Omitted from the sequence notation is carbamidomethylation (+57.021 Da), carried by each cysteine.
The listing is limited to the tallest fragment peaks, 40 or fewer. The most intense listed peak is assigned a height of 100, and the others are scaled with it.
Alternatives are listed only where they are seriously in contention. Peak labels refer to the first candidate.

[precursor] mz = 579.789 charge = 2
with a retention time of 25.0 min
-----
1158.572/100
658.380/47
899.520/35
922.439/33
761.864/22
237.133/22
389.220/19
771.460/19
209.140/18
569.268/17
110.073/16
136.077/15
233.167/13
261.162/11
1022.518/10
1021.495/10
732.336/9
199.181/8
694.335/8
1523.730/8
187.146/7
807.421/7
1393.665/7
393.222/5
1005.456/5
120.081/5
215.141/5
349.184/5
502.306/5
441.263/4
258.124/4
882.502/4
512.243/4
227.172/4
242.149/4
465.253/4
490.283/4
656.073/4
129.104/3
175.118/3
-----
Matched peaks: y1 (175.118); y3 (393.222); y5 (694.335); y6 (807.421); y7 (922.439); y8 (1021.495); b2 (237.133); b4 (465.253); a2 (209.140); p (1158.572); imm(H) (110.073); imm(F) (120.081)
Best candidate: HVDIWDFAR
How sure: near certain, 99%
Alternatives: none found
Calculated monoisotopic mass: 1157.5618 Da
Intensity explained: 43%
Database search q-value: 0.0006
Probably co-isolated: FLQLPATLEK (2+, m/z 580.34): b3 (389.220); y4 (490.283); y7 (771.460); y8 (899.520)

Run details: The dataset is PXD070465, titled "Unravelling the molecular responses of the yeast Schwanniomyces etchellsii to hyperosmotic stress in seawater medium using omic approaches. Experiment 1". Peptides were generated by digestion with trypsin. Note that the instrument was TripleTOF 6600+.